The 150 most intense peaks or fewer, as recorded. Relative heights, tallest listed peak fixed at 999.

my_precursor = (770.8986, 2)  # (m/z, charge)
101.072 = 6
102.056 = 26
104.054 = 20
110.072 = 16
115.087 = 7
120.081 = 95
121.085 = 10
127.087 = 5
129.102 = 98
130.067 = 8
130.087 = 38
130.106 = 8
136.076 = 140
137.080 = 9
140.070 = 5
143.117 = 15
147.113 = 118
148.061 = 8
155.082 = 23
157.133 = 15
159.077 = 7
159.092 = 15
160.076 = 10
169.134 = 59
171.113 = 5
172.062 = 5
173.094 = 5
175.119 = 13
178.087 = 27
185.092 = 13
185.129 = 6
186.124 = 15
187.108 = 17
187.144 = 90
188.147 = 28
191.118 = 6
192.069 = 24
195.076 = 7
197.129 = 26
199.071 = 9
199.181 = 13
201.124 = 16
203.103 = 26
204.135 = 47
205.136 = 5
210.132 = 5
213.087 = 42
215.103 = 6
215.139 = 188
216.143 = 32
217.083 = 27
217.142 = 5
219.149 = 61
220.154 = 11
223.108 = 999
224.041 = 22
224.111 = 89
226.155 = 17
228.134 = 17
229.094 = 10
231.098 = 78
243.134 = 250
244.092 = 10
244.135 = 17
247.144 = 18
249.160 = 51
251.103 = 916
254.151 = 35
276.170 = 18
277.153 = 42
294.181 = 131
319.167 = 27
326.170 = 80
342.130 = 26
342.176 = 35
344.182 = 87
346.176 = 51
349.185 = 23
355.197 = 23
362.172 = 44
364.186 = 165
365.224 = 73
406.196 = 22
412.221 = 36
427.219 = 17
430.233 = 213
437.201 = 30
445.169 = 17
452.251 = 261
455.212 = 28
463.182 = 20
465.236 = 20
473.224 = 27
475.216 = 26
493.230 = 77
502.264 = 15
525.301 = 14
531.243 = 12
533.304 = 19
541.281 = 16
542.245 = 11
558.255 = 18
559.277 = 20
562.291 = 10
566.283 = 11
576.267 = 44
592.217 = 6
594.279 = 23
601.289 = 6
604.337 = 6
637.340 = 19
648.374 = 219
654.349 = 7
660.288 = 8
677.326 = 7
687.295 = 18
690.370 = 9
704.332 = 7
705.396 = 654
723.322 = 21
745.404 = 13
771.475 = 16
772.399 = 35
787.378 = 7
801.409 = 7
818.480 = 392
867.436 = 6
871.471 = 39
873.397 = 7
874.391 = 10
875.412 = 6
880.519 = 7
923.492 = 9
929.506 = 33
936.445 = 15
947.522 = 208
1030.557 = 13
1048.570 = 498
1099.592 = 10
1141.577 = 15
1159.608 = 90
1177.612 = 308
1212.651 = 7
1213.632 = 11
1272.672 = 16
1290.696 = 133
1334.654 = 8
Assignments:
ion	m/z
a2	223.108
b2	251.103
y7	705.396
y10	1048.570
y8	818.480
y11	1177.612
y4	452.251
internal-LE	243.134
y6	648.374
y9	947.522
internal-LE-CO	215.139
b3	364.186
Imm-Y	136.076
y12	1290.696
y2	294.181
y1	147.113
y1-H2O	129.102
Imm-F	120.081
y11-H2O	1159.608
a2+i	224.111
internal-LET	344.182
internal-LET-H2O	326.170
internal-ET	231.098
b4	493.230
internal-PV-CO	169.134
b3-H2O	346.176
b5-H2O	576.267
internal-ET-H2O	213.087
y2-NH3	277.153
y1-NH3	130.087
internal-GPV	254.151
y9-H2O	929.506
internal-LE-CO+i	216.143
internal-LETE	473.224
b4-H2O	475.216
internal-PV	197.129
internal-ET-CO	203.103
Imm-E	102.056
internal-GP	155.082
internal-PVSA	355.197
b5	594.279
internal-YLE	406.196
b6	723.322
a4	465.236
y12-NH3^2	637.340
y5-H2O	533.304
y2-H2O	276.170
internal-VS	187.108
internal-LE+i	244.135
internal-PVSAF	502.264
internal-LG-CO	143.117
y10-H2O	1030.557
a5	566.283
Imm-F+i	121.085
Imm-Y+i	137.080
y1-H2O+i	130.106
internal-SA	159.077
b8-H2O	875.412
internal-LG	171.113
internal-GP-CO	127.087
Likeliest peptide: SYLETELGPVSAFK (almost certain)
Calculated mass: 1539.7821 Da | Precursor mass error: +0.4 ppm | Explained intensity: 81% | Backbone bonds with an ion: 10 of 13 | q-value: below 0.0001 | Protein's organism: Bacillus subtilis | Observed mass: 1539.783 Da | Order not fixed by the main ion series: S1-Y2, P9-V10, S11-A12

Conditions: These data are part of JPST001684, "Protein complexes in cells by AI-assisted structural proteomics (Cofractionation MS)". Origin (species): Bacillus subtilis subsp. subtilis str. 168. The sample: strain: 168. The digestion used trypsin. Instrument of acquisition: Q Exactive.